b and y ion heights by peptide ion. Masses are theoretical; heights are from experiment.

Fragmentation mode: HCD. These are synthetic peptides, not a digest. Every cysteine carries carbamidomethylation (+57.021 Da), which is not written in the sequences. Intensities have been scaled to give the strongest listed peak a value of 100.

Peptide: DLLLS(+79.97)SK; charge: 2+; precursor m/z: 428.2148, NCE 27
m_z 147.113 rel 17 annotation y1
m_z 229.118 rel 100 annotation b2
m_z 314.159 rel 5 annotation y5²⁺
m_z 342.202 rel 22 annotation b3
m_z 401.143 rel 12 annotation y3
m_z 514.227 rel 47 annotation y4
m_z 627.311 rel 75 annotation y5

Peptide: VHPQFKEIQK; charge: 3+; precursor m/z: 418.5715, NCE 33
m_z 147.113 rel 72 annotation y1
m_z 237.135 rel 100 annotation b2
m_z 275.171 rel 9 annotation y2
m_z 388.255 rel 17 annotation y3
m_z 460.764 rel 6 annotation y7²⁺
m_z 509.290 rel 56 annotation y8²⁺
m_z 517.298 rel 24 annotation y4
m_z 645.393 rel 11 annotation y5
m_z 792.461 rel 38 annotation y6
m_z 920.520 rel 14 annotation y7

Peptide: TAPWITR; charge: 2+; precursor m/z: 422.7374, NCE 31
m_z 173.092 rel 18 annotation b2
m_z 175.119 rel 15 annotation y1
m_z 276.167 rel 12 annotation y2
m_z 336.695 rel 86 annotation y5²⁺
m_z 389.251 rel 77 annotation y3
m_z 575.330 rel 100 annotation y4
m_z 672.383 rel 79 annotation y5
m_z 743.420 rel 1 annotation y6

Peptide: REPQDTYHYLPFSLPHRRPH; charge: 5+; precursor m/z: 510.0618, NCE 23
m_z 156.077 rel 2 annotation y1
m_z 256.135 rel 8 annotation b4²⁺
m_z 267.153 rel 4 annotation y6³⁺
m_z 286.151 rel 17 annotation b2
m_z 313.648 rel 3 annotation b5²⁺
m_z 333.858 rel 2 annotation y8³⁺
m_z 364.172 rel 2 annotation b6²⁺
m_z 383.204 rel 4 annotation b3
m_z 397.512 rel 2 annotation b9³⁺
m_z 400.225 rel 83 annotation y6²⁺
m_z 409.231 rel 1 annotation y3
m_z 415.232 rel 38 annotation y10³⁺
m_z 435.207 rel 1 annotation b10³⁺
m_z 456.767 rel 10 annotation y7²⁺
m_z 467.558 rel 2 annotation b11³⁺
m_z 500.283 rel 100 annotation y8²⁺
m_z 511.262 rel 5 annotation b4
m_z 514.233 rel 15 annotation b8²⁺
m_z 552.967 rel 7 annotation y13³⁺
m_z 573.818 rel 37 annotation y9²⁺
m_z 595.765 rel 37 annotation b9²⁺
m_z 607.322 rel 12 annotation y14³⁺
m_z 622.344 rel 64 annotation y10²⁺
m_z 626.289 rel 5 annotation b5
m_z 641.004 rel 17 annotation y15³⁺
m_z 652.307 rel 67 annotation b10²⁺
m_z 678.886 rel 3 annotation y11²⁺
m_z 679.346 rel 66 annotation y16³⁺
m_z 700.833 rel 1 annotation b11²⁺
m_z 722.033 rel 1 annotation y17³⁺
m_z 760.418 rel 6 annotation y12²⁺
m_z 774.367 rel 3 annotation b12²⁺
m_z 817.884 rel 5 annotation b13²⁺
m_z 828.947 rel 1 annotation y13²⁺

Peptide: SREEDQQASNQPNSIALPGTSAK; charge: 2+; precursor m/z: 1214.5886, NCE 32
m_z 147.113 rel 1 annotation y1
m_z 218.150 rel 3 annotation y2
m_z 305.182 rel 5 annotation y3
m_z 406.230 rel 4 annotation y4
m_z 502.226 rel 2 annotation b4
m_z 560.304 rel 100 annotation y6
m_z 617.253 rel 20 annotation b5
m_z 673.388 rel 16 annotation y7
m_z 744.425 rel 14 annotation y8
m_z 745.311 rel 3 annotation b6
m_z 786.338 rel 4 annotation b14²⁺
m_z 873.370 rel 4 annotation b7
m_z 944.407 rel 5 annotation b8
m_z 1031.439 rel 5 annotation b9
m_z 1145.482 rel 8 annotation b10
m_z 1155.637 rel 9 annotation y12
m_z 1273.540 rel 22 annotation b11
m_z 1684.752 rel 5 annotation b15
m_z 1755.789 rel 10 annotation b16
m_z 1868.873 rel 26 annotation b17

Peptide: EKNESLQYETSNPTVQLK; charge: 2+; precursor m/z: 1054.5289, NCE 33
m_z 147.113 rel 15 annotation y1
m_z 258.145 rel 12 annotation b2
m_z 260.197 rel 28 annotation y2
m_z 372.188 rel 23 annotation b3
m_z 388.255 rel 58 annotation y3
m_z 487.324 rel 23 annotation y4
m_z 501.230 rel 17 annotation b4
m_z 588.262 rel 9 annotation b5
m_z 588.372 rel 6 annotation y5
m_z 685.424 rel 100 annotation y6
m_z 701.346 rel 14 annotation b6
m_z 712.320 rel 5 annotation b12²⁺
m_z 799.467 rel 20 annotation y7
m_z 811.371 rel 14 annotation b14²⁺
m_z 829.405 rel 19 annotation b7
m_z 860.905 rel 2 annotation b15²⁺
m_z 886.499 rel 25 annotation y8
m_z 924.934 rel 2 annotation b16²⁺
m_z 981.476 rel 4 annotation b17²⁺
m_z 987.547 rel 40 annotation y9
m_z 990.008 rel 5 annotation y17²⁺
m_z 992.468 rel 14 annotation b8
m_z 1116.589 rel 43 annotation y10
m_z 1121.511 rel 12 annotation b9
m_z 1222.559 rel 5 annotation b10
m_z 1279.653 rel 61 annotation y11
m_z 1309.591 rel 4 annotation b11
m_z 1407.711 rel 35 annotation y12
m_z 1423.634 rel 15 annotation b12
m_z 1520.796 rel 16 annotation y13
m_z 1607.828 rel 17 annotation y14
m_z 1720.802 rel 5 annotation b15
m_z 1736.870 rel 5 annotation y15
m_z 1848.861 rel 2 annotation b16
m_z 1850.913 rel 6 annotation y16

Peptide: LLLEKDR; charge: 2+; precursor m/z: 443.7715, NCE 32
m_z 175.119 rel 16 annotation y1
m_z 227.175 rel 24 annotation b2
m_z 290.146 rel 3 annotation y2
m_z 330.687 rel 21 annotation y5²⁺
m_z 387.229 rel 20 annotation y6²⁺
m_z 418.241 rel 20 annotation y3
m_z 547.283 rel 42 annotation y4
m_z 660.367 rel 100 annotation y5
m_z 773.452 rel 19 annotation y6

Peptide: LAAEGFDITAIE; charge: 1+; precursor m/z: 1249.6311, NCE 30
m_z 185.128 rel 16 annotation b2
m_z 256.166 rel 18 annotation b3
m_z 261.145 rel 7 annotation y2
m_z 385.208 rel 22 annotation b4
m_z 442.230 rel 14 annotation b5
m_z 589.298 rel 20 annotation b6
m_z 704.325 rel 100 annotation b7
m_z 817.409 rel 27 annotation b8
m_z 918.457 rel 27 annotation b9
m_z 989.494 rel 22 annotation b10